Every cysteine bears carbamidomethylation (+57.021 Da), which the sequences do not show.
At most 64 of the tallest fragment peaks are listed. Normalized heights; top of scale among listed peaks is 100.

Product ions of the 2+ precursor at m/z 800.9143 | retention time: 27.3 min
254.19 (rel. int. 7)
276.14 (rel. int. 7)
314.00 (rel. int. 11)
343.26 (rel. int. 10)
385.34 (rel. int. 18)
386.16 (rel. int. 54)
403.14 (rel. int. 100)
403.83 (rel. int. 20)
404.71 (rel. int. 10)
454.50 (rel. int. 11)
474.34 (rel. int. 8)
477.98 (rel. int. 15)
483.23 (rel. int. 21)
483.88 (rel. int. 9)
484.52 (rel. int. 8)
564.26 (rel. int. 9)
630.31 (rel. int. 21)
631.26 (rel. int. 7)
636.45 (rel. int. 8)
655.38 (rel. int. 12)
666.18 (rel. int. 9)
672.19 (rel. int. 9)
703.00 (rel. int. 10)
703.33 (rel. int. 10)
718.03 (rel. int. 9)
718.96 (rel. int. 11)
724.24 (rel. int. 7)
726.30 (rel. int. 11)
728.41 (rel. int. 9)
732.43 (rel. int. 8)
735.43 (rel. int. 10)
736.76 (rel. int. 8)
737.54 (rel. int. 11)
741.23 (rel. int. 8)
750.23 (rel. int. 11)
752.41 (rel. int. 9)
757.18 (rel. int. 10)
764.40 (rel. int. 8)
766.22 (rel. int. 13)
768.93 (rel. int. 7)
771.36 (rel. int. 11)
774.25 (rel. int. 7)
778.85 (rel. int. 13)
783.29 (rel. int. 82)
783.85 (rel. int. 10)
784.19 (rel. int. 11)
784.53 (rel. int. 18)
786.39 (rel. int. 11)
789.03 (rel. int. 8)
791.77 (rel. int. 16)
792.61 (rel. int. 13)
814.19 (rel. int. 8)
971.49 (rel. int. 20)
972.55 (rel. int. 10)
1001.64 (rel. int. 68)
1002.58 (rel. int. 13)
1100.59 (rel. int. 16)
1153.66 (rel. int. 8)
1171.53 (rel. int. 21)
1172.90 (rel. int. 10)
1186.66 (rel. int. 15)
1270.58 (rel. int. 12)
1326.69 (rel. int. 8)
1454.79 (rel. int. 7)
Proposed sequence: GGSEVAVTNRPGTVEK (99%)
Monoisotopic mass: 1599.8216 Da; Mass error: -4.7 ppm; Bonds covered: 8 of 15; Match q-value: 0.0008; Species: Prymnesium parvum; Neutral mass: 1599.814 Da; Residues whose order the peaks leave open: G1-E4, T8-N9, P11-V14
Assignments: y2+ (276.14); b6-H2O+ (483.23); y6+ (630.31); y6+ 13C (631.26); y7+ (786.39); p-H2O++ (791.77); b10+ (971.49); b10+ 13C (972.55); y9+ (1001.64); y9+ 13C (1002.58); y10+ (1100.59); y11+ (1171.53); y12+ (1270.58); b15+ (1454.79)

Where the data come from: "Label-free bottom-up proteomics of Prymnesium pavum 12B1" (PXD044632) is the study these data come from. The sample derives from Prymnesium parvum. Recorded for this sample: strain: 12B1; material: lyophilized cell pellet; extract: tryptic peptides (urea/SDS lysate). Enzyme used for proteolysis: trypsin. Note that the data were acquired on Orbitrap Fusion with CID fragmentation. Fragment masses are of low resolution, good to about 0.5 m/z.